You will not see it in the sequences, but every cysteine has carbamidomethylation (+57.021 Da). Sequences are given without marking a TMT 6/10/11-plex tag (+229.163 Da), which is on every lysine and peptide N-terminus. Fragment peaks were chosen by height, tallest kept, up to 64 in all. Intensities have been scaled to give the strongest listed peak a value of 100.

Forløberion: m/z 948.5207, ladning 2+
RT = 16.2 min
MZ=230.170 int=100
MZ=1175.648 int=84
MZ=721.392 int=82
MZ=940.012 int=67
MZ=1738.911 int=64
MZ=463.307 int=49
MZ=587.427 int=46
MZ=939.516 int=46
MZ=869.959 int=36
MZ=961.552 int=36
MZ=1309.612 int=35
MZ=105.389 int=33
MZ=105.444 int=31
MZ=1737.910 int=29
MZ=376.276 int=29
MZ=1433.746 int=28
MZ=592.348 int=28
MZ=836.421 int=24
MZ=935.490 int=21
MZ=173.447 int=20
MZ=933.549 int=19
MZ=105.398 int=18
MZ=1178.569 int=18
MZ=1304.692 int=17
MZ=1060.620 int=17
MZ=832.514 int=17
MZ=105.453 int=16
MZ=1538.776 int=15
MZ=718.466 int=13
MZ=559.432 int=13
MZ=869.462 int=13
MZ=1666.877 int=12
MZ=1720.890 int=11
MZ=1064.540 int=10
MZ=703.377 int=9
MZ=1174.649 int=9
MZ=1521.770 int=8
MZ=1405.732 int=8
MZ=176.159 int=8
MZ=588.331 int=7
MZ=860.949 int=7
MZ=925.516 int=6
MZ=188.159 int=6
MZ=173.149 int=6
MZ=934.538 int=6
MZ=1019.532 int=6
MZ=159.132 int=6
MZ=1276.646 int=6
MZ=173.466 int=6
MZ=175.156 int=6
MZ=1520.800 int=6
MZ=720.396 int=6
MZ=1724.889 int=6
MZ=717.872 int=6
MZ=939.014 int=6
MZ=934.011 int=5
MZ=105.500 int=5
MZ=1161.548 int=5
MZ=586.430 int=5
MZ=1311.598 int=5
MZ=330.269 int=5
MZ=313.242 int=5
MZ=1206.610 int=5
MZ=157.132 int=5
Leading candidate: KMNEVDEESK
P(correct): 0.99
Modifications: only the fixed ones | Molecular formula: C72[13C]12H141N16[15N]3O27S | Calculated mass: 1895.0279 Da | Precursor error: -0.5 ppm | Matched intensity: 63% | Cleavages seen: 9 of 9 | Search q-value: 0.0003 | Neutral mass: 1895.027 Da | Order not shown by the fragments: none
Explained peaks:
- 376.276: y1
- 463.307: y2
- 592.348: y3
- 721.392: y4
- 836.421: y5
- 935.490: y6
- 1064.540: y7
- 1178.569: y8
- 1309.612: y9
- 587.427: b1
- 718.466: b2
- 832.514: b3
- 961.552: b4
- 1060.620: b5
- 1175.648: b6
- 588.331: b6++
- 1304.692: b7
- 1433.746: b8
- 703.377: y4-H2O
- 1161.548: y8-NH3
- 559.432: a1
- 1405.732: a8
- 939.516: parent-H2O++
- 940.012: parent-NH3++
- 230.170: tag ion

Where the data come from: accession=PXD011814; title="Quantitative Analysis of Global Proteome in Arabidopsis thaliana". The sample material stems from Arabidopsis thaliana. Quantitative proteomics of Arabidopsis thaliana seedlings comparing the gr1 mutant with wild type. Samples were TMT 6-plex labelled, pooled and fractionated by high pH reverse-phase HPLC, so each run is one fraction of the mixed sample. Cleavage enzyme: trypsin. MS/MS on Q Exactive, fragmentation by HCD.